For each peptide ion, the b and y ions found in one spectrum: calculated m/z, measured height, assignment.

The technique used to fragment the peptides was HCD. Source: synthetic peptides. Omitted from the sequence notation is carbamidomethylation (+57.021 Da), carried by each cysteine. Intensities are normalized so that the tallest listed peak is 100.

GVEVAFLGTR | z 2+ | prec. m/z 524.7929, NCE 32
157.097	46	b2
175.119	5	y1
276.167	3	y2
286.140	39	b3
297.174	2	y5 2+
333.188	33	y3
385.208	6	b4
446.272	28	y4
456.245	3	b5
593.341	54	y5
664.378	100	y6
763.446	51	y7
874.467	7	b9
892.489	45	y8

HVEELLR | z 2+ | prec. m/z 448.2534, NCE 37
175.119	67	y1
237.135	42	b2
288.203	8	y2
366.177	3	b3
401.287	26	y3
495.220	9	b4
530.330	29	y4
608.304	5	b5
659.372	100	y5
758.441	90	y6

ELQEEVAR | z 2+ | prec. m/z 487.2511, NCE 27
175.119	12	y1
243.134	12	b2
246.156	42	y2
345.224	35	y3
366.188	19	y6 2+
371.193	4	b3
422.730	5	y7 2+
474.267	48	y4
500.235	1	b4
603.310	100	y5
731.368	64	y6
844.452	2	y7

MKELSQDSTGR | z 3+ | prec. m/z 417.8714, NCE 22
167.098	1	y3 2+
175.119	2	y1
210.614	6	y4 2+
232.140	17	y2
260.143	8	b2
268.127	4	y5 2+
295.154	6	b5 2+
332.156	8	y6 2+
333.188	37	y3
359.184	9	b6 2+
375.672	10	y7 2+
389.185	6	b3
416.697	24	b7 2+
420.220	69	y4
432.215	1	y8 2+
460.213	4	b8 2+
496.736	2	y9 2+
502.269	14	b4
535.247	100	y5
560.783	70	y10 2+
589.301	11	b5
663.306	8	y6
717.360	4	b6
750.338	3	y7
832.387	5	b7
863.422	1	y8